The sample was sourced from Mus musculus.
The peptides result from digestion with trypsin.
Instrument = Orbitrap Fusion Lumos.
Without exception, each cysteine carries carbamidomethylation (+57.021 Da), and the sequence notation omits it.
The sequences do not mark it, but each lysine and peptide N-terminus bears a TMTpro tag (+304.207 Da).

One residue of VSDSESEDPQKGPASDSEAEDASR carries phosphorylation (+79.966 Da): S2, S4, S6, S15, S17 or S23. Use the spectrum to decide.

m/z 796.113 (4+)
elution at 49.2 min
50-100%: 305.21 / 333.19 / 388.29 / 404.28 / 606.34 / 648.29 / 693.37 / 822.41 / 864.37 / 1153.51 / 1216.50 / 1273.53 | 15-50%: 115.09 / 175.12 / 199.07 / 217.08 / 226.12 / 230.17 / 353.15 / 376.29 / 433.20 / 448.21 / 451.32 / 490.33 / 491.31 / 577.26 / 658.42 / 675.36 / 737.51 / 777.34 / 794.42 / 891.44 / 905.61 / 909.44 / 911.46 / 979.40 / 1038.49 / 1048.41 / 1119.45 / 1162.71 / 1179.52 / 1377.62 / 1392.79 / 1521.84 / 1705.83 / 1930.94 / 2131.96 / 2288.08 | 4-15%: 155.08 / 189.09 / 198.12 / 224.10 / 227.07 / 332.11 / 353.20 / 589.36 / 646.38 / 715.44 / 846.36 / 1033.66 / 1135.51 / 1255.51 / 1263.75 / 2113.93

site: S15 | peptide: VSDSESEDPQKGPAS(+79.97)DSEAEDASR. The evidence from y8 at 864.37 and y9 at 979.40 fits S15 and not S17. The modification must be on S15, not on S23, to fit y3 at 333.19, y6 at 648.29 and y8 at 864.37. Placement on S15 fits b6 at 909.44, b7 at 1038.49 and b8 at 1153.51; placement on S6 does not.

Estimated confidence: 99%
Matched peaks:
mz,ion
175.12,y1
333.19,y3
448.21,y4
577.26,y5
648.29,y6
777.34,y7
864.37,y8
979.40,y9
404.28,b1
491.31,b2
606.34,b3
693.37,b4
822.41,b5
909.44,b6
1038.49,b7
1153.51,b8
846.36,y8-H2O
1048.41,y10-H3PO4
1119.45,y11-H3PO4
1216.50,y12-H3PO4
1273.53,y13-H3PO4
1705.83,y14-H3PO4
1930.94,y16-H3PO4
675.36,b4-H2O
891.44,b6-H2O
1135.51,b8-H2O
376.29,a1
794.42,a5
155.08,GP internal
189.09,SE-CO internal
198.12,PQ-CO internal
199.07,SE-H2O internal
217.08,SE internal
226.12,PQ internal
332.11,DSE internal
490.33,KG internal
658.42,PQK internal
715.44,PQKG internal
305.21,cleaved tag